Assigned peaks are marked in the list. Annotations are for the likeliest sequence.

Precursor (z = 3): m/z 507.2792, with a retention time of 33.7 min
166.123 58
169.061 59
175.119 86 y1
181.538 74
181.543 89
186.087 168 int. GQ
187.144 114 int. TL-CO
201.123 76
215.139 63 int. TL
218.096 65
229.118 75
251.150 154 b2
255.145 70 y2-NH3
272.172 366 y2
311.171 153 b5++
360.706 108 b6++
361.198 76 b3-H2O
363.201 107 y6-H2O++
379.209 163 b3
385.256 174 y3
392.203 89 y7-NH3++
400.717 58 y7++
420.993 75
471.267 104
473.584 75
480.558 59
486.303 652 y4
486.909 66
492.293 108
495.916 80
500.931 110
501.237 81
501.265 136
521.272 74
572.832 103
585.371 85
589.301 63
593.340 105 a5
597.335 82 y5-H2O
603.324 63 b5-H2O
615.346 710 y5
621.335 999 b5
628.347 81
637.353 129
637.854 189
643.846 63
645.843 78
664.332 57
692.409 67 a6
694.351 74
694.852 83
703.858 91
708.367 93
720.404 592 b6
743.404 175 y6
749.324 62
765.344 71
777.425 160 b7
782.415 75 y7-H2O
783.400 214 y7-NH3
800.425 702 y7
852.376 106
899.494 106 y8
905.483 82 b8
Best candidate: HLQELVGQETLPR
Match confidence: 0.98
Modifications: none
Formula: C66H110N20O21
Matched intensity: 70%
Backbone bonds with an ion: 10 of 12
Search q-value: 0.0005
From protein: Negative elongation factor B (NELFB, Q8WX92)
Residues: 321-333
Protein's organism: Homo sapiens
Neutral mass: 1518.816 Da
Order taken from the database: H1-L2, E4-L5

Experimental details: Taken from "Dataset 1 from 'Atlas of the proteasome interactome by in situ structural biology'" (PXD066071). The sample under study is from Homo sapiens. Sample details: treatment: in situ SDA crosslinking with UV; fraction: SEC fraction 9. The sample was digested using trypsin. MS used: Orbitrap Eclipse.